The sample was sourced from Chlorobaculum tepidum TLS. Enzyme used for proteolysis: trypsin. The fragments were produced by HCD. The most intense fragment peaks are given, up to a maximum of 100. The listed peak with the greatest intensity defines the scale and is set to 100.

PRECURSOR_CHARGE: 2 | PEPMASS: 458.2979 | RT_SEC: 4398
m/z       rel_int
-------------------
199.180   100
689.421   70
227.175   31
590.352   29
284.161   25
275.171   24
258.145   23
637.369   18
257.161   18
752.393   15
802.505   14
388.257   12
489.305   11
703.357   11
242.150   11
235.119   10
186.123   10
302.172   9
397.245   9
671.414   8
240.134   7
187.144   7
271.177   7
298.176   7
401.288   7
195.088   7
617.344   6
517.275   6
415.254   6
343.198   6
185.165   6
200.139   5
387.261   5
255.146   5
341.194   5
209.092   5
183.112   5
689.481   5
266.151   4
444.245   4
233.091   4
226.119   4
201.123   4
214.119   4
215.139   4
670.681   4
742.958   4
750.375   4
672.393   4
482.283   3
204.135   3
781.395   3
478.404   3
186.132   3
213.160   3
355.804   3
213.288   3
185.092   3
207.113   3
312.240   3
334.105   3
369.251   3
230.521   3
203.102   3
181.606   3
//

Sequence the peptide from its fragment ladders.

From precursor m/z 458.2979 and charge 2+, the neutral mass comes to 914.581 Da.

With water plus a proton (19.018) as the starting point, the y ladder from the C-terminus reads:
y2 275.171: +256.153 = a gap consistent with K + Q
y3 388.257: +113.086 = L/I
y4 489.305: +101.048 = T
y5 590.352: +101.047 = T
y6 689.421: +99.069 = V
y7 802.505: +113.084 = L/I
What remains between the final y ion and the whole peptide (MH+)? 113.08 = L/I

Partial sequence: LLVTTL[256.153]. Any L could be I.

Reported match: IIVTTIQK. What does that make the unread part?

256.153 = QK (calculated 256.154)
Whole peptide: calculated 914.580 Da, measured 914.581.

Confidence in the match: confident
Peaks accounted for: 275.171: y2+; 388.257: y3+; 489.305: y4+; 590.352: y5+; 689.421: y6+; 802.505: y7+; 227.175: b2+; 257.161: y2-H2O+; 258.145: y2-NH3+; 671.414: y6-H2O+; 672.393: y6-NH3+; 199.180: a2+; 183.112: int. VT-H2O; 185.092: int. TT-H2O; 185.165: int. IV-CO; 187.144: int. TI-CO; 201.123: int. VT; 203.102: int. TT; 213.160: int. IV; 215.139: int. TI; 242.150: int. IQ; 284.161: int. VTT-H2O; 302.172: int. VTT; 343.198: int. TIQ; 415.254: int. IVTT; 444.245: int. TTIQ